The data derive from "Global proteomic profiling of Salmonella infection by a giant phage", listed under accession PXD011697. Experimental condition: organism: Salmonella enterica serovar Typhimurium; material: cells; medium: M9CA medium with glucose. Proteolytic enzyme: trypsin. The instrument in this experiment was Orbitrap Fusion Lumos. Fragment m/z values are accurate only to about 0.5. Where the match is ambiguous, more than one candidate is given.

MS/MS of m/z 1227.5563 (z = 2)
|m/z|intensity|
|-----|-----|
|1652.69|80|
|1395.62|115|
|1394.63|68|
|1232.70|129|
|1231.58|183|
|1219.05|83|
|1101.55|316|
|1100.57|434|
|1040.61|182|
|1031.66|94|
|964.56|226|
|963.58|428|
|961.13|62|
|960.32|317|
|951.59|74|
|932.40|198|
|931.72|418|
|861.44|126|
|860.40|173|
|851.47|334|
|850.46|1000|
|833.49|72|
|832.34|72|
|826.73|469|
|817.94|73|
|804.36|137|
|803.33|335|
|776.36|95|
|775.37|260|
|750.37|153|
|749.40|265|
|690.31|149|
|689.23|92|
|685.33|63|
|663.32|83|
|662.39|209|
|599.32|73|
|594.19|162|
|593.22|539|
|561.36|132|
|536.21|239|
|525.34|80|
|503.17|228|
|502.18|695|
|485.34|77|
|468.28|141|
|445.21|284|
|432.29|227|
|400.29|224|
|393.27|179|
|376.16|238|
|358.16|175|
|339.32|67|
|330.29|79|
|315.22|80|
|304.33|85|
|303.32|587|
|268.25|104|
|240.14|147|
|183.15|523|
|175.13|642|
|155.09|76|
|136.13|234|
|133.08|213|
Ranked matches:
1. [-17.0265]-QTYC[+57.0215]GPIGAEYMHITSTEEKR (prob. 0.99)
Theoretical neutral mass: 2453.0991 Da
Precursor error: -0.4 ppm
Matched intensity: 66%
Stretches of unproven order: Q1-Y3, A9-E10
Fragment matches: {"175.13": "y1", "303.32": "y2", "432.29": "y3", "561.36": "y4", "662.39": "y5", "749.40": "y6", "850.46": "y7", "963.58": "y8", "1100.57": "y9", "1231.58": "y10", "1394.63": "y11", "826.73": "y14++", "931.72": "y16++", "960.32": "y17++", "376.16": "b3", "536.21": "b4", "593.22": "b5", "690.31": "b6", "803.33": "b7", "860.40": "b8", "833.49": "y7-NH3", "358.16": "b3-H2O", "775.37": "a7", "136.13": "imm Y", "594.19": "b5 isotope", "663.32": "y5 isotope", "750.37": "y6 isotope", "804.36": "b7 isotope", "851.47": "y7 isotope", "964.56": "y8 isotope", "1101.55": "y9 isotope", "1232.70": "y10 isotope"}